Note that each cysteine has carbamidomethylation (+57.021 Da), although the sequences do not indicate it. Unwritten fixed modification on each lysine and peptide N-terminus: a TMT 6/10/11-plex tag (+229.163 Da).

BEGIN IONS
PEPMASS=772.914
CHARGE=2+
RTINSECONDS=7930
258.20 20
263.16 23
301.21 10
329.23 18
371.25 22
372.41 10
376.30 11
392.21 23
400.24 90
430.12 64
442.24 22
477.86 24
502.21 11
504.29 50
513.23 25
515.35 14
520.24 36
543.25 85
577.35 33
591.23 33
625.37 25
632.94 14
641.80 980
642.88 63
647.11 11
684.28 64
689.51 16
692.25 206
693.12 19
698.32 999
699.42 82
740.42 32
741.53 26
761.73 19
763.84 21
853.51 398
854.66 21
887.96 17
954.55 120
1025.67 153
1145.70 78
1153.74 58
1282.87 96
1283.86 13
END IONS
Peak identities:
mz,ion
263.16,y2 +IM
392.21,y3 +E
520.24,y4 +Q
591.23,y5 +A
692.25,y6 +T
1145.70,y10
400.24,b2 +GL
625.37,b4 +PQ
740.42,b5 +D
853.51,b6 +I
954.55,b7 +T
1025.67,b8 +A
1153.74,b9 +Q
1282.87,b10 +E
502.21,y4-H2O
763.84,precursor-H2O(2+)
693.12,y6 13C
854.66,b6 13C
1283.86,b10 13C
Best hit: GLPQDITAQEIM
Posterior probability: 99%
Modified residues: only the fixed ones
Formula: C64[13C]4H114N15[15N]O22S
Monoisotopic mass: 1543.8119 Da
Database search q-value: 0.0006
Source protein: Ribosome production factor 1 (PAPYR_6219, A0ABQ8UI52)
Observed mass: 1543.813 Da
Cleavage: one end was not made by the enzyme

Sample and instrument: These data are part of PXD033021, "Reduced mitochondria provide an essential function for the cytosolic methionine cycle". The sample was sourced from Paratrimastix pyriformis. Experimental condition: material: cells; tmt channels: differential centrifugation subcellular fractions (LOPIT). Cleaved with trypsin. Recorded with CID fragmentation (instrument: Orbitrap Fusion). Fragment tolerance: 0.5 m/z.